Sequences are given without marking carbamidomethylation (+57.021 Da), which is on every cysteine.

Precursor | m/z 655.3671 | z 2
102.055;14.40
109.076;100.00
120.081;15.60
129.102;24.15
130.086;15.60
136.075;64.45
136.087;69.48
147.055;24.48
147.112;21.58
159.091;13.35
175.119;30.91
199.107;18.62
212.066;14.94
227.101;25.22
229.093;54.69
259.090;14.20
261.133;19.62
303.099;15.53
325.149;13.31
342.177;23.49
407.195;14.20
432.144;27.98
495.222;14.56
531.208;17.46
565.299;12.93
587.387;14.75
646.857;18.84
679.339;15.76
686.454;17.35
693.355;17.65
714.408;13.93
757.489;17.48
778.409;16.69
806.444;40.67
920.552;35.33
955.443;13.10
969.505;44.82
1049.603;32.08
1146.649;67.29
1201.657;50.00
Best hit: [Delta:H(2)C(2)]-HPEYAVSVLLR, 85% or anything else, 15%
PTMs: an acetaldehyde adduct on the N-terminus
Theoretical neutral mass: 1308.7190 Da
Error: +0.5 ppm
Share of listed intensity explained: 37%
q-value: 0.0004
Protein match: Albumin (ALB, P02769)
Protein positions: 361-371
Neutral mass: 1308.720 Da
Assigned peaks:
y1 175.119
y5 587.387
y6 686.454
y7 757.489
y8 920.552
y9 1049.603
y10 1146.649
b2 261.133
a1 136.087
p-NH3^2 646.857
imm. E 102.055
imm. Y 136.075

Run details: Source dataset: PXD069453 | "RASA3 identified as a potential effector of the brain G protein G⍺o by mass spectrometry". Origin (species): Mus musculus. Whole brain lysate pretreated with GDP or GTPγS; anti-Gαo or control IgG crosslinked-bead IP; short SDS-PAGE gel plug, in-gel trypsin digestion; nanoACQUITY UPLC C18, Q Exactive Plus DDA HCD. Experimental condition: material: whole brain lysate immunoprecipitate; treatment: anti-Gαo IP, GTPγS; dose: 100 µM nucleotide; extract: gel plug in-gel tryptic digest. Proteins were cut into peptides with trypsin. The mass spectrometer used for acquisition was Q Exactive Plus.